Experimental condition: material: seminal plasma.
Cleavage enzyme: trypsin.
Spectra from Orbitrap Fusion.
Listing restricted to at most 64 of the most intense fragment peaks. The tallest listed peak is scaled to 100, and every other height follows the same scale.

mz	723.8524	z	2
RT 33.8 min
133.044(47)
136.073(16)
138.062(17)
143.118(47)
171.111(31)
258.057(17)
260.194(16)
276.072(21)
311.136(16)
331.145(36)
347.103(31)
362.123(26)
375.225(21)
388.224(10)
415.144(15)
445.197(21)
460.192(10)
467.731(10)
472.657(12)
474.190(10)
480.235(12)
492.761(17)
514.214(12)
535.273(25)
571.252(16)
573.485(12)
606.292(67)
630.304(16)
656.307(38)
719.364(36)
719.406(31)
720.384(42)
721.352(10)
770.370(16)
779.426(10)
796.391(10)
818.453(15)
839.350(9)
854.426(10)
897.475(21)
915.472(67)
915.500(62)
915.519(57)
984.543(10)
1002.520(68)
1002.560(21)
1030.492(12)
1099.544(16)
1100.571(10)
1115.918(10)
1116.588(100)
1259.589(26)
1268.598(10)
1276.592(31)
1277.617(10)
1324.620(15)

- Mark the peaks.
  [(1116.59, "y10"), (1002.52, "y9"), (606.29, "y5"), (915.50, "y8"), (133.04, "immonium C(cam)"), (143.12, "a2"), (656.31, "int PVIAC(+57.02)D"), (331.15, "b3"), (719.36, "y6"), (171.11, "b2"), (347.10, "int AC(+57.02)D"), (1276.59, "y11"), (1259.59, "y11-NH3"), (375.23, "y3"), (897.48, "y8-H2O"), (492.76, "y9-H2O(2+)"), (260.19, "y2"), (1099.54, "y10-NH3"), (818.45, "y7"), (514.21, "b5-H2O")]

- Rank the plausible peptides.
  1) AVC(+57.02)NSPVIAC(+57.02)DLK [confident]

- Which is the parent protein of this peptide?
  Inactive ribonuclease-like protein 10 (CK820_G0047310, A0A2J8JHN3, Pan troglodytes), residues 151 to 163 (not unique: other genes encoding it, 1).

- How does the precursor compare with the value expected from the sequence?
  The calculated m/z equals 723.8576; accordingly, the error equals -7.2 ppm.

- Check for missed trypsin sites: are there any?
  Missed sites: 0.

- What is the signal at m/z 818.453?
  Ion y7 is the peak at m/z 818.453: the last 7 residues (VIACDLK), charge 1+.